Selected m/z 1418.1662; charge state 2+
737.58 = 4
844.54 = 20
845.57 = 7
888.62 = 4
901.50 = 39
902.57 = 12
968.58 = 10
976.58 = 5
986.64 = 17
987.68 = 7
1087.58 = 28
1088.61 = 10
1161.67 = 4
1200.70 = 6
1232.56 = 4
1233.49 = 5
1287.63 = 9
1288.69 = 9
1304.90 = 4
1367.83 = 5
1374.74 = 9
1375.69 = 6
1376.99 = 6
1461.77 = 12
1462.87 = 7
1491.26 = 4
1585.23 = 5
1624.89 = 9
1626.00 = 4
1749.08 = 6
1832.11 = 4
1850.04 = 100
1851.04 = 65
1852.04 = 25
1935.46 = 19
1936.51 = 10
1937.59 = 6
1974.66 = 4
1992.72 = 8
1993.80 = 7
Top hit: GSSELLWGGVPQYSSSLWGPPSADDSR
Assignment confidence: 0.90
Also possible: none found
Formula: C125H183N33O43; Error: +1.1 ppm; Intensity explained: 72%; Organism: Homo sapiens
Peak labels:
y17 1850.04
y17 isotope 1851.04
y9 901.50
y10 1087.58
y8 844.54
b10 986.64
y9 isotope 902.57
y14 or b14 1461.77
y10 isotope 1088.61
b10-H2O 968.58
y15 1624.89
y12 1287.63
y13 or b13 1374.74
y12 isotope 1288.69
b10 isotope 987.68
y8 isotope 845.57
b17 1749.08
y11 1200.70
y15 isotope 1626.00

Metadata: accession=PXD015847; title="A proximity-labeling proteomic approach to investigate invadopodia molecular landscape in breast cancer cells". Sample from Homo sapiens. BioID proximity biotinylation was used to map the in-cell neighbours of the invadopodia protein Tks5 in MDA-MB-231 breast cancer cells seeded on gelatin. Biotinylated proteins captured from cells expressing full-length Tks5-BirA*, PX-domain-deleted Tks5-BirA* (short form, not localized to invadopodia) or BirA* alone were compared by label-free quantification, with biological duplicates each injected three times. Recorded for this sample: strain: MDA-MB-231; material: cells; extract: avidin pulldown of biotinylated proteins. Proteins were subjected to digestion with trypsin. Mass spectrometer: LTQ Orbitrap Velos. The fragment scans are low resolution (about ±0.5 m/z).